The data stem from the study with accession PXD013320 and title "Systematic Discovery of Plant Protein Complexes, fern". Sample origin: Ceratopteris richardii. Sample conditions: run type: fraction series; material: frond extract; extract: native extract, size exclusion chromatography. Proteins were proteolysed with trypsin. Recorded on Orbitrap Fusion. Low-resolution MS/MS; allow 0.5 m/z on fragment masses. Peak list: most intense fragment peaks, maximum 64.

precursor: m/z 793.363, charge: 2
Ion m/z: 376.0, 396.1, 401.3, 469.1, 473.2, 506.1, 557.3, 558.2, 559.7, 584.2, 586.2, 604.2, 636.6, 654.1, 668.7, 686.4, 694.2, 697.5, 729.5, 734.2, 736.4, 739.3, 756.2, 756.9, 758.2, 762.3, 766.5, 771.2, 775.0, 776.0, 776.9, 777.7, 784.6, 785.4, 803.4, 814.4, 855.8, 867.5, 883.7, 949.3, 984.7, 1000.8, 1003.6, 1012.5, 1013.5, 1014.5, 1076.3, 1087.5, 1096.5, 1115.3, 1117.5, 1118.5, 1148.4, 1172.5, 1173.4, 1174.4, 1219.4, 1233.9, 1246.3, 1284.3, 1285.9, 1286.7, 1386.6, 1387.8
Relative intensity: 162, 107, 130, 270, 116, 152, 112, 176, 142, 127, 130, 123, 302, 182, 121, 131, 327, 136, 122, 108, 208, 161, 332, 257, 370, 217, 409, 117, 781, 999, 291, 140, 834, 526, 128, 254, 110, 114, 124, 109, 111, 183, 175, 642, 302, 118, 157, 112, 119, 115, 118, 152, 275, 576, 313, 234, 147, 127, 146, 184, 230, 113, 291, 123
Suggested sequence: AQTLGDDSTLDFM(+15.99)R - confident
Mods: oxidation on M13
Molecular formula: C65H104N18O26S
Monoisotopic mass: 1584.7090 Da
Explained intensity: 27%
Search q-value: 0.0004
Organism: Ceratopteris richardii
Precursor neutral mass: 1584.711 Da
Order not fixed by the main ion series: T3-L4, D7-T9, F12-R14
Matched peaks:
* 784.6 = precursor-H2O²⁺
* 1172.5 = y10
* 758.2 = y13²⁺
* 694.2 = y12²⁺
* 1173.4 = y10+i
* 1386.6 = y12
* 469.1 = y3
* 558.2 = y9²⁺ or a6
* 697.5 = y5
* 586.2 = b6
* 584.2 = y4
* 1117.5 = b11
* 1115.3 = y9
* 867.5 = y7-H2O
* 396.1 = b4-H2O